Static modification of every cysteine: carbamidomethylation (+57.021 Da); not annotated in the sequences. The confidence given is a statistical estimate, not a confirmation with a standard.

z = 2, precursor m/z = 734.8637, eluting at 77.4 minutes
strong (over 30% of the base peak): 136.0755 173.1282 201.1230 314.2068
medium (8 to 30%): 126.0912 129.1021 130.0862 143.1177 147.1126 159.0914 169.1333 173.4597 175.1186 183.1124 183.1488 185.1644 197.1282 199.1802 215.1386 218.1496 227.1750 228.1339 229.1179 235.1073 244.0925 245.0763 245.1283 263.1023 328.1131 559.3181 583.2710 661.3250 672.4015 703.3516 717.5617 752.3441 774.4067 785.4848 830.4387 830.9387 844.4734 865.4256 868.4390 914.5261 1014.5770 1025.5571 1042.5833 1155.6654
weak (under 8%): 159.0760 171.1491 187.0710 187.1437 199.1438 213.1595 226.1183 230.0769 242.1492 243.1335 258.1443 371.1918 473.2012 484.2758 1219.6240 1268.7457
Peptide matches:
1. EVFDLLDDFVEK, 90%
Modified residues: none; Chemical formula: C68H101N13O23; Monoisotopic mass: 1467.7133 Da; Precursor mass error: -0.3 ppm; Explained intensity: 23%; Measured neutral mass: 1467.713 Da; Order not shown by the fragments: E1-V2, F3-L5, D7-E11
Identified fragments: 147.1126: y1 | 752.3441: y6 | 865.4256: y7 | 229.1179: b2 | 129.1021: y1-H2O | 130.0862: y1-NH3 | 258.1443: y2-H2O | 661.3250: y11-H2O^2+ | 473.2012: b4-H2O | 201.1230: a2

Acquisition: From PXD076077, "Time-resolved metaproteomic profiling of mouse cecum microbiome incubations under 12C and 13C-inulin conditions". Protease for the digest: trypsin. Which instrument and fragmentation? Orbitrap Fusion and HCD.